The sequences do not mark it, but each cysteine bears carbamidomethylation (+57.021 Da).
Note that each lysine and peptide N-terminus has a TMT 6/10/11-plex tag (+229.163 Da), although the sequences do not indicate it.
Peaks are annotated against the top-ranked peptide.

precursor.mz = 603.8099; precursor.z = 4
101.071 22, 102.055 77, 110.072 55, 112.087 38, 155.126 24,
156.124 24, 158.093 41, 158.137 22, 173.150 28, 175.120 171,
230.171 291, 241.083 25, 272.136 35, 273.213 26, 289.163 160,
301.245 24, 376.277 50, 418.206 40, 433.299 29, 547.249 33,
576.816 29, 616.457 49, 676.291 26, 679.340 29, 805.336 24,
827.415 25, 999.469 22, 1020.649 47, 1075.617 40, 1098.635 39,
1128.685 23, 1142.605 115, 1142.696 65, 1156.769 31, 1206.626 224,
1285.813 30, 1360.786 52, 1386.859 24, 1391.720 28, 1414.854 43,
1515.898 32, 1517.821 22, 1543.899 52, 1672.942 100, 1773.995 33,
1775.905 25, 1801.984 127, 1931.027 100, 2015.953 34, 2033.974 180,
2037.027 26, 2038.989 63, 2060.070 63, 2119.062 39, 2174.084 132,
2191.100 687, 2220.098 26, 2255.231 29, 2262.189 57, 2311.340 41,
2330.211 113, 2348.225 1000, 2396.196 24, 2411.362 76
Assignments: [(175.120, "y1 +R"), (289.163, "y2 +N"), (418.206, "y3 +E"), (547.249, "y4 +E"), (676.291, "y5 +E"), (805.336, "y6 +E"), (679.340, "y12(3+)"), (158.093, "y1-NH3"), (272.136, "y2-NH3"), (1156.769, "b4-CH4SO"), (1285.813, "b5-CH4SO"), (1414.854, "b6-CH4SO"), (1543.899, "b7-CH4SO"), (1672.942, "b8-CH4SO"), (1801.984, "b9-CH4SO"), (1931.027, "b10-CH4SO"), (2060.070, "b11-CH4SO"), (2220.098, "b12-H2O"), (102.055, "E immonium"), (112.087, "R-NH3 immonium"), (230.171, "tag ion")]
Candidate: M(ox)KKEEEEEEEENR [0.90]
Molecular formula: C91[13C]12H169N22[15N]3O38S; Calculated monoisotopic mass: 2411.2095 Da; Matched intensity: 29%; Bonds covered: 7 of 12; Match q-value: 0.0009; Protein match: Protein FAM177A1 (FAM177A1, Q8N128); Taxon: Homo sapiens; Neutral mass: 2411.210 Da

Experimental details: Derived from Homo sapiens. Sample details: strain: iPSC line with NKX2-1 GFP and SFTPC tdTomato reporters; material: iPSC-derived alveolar epithelial type 2 cells; genotype: doxycycline-inducible KRAS G12D in AAVS1; extract: whole proteome; tmt mix: doxycycline vs vehicle. The sample was digested using trypsin. Mass spectrometer used: Q Exactive HF-X. Note that fragments of known charge are reported as if singly charged.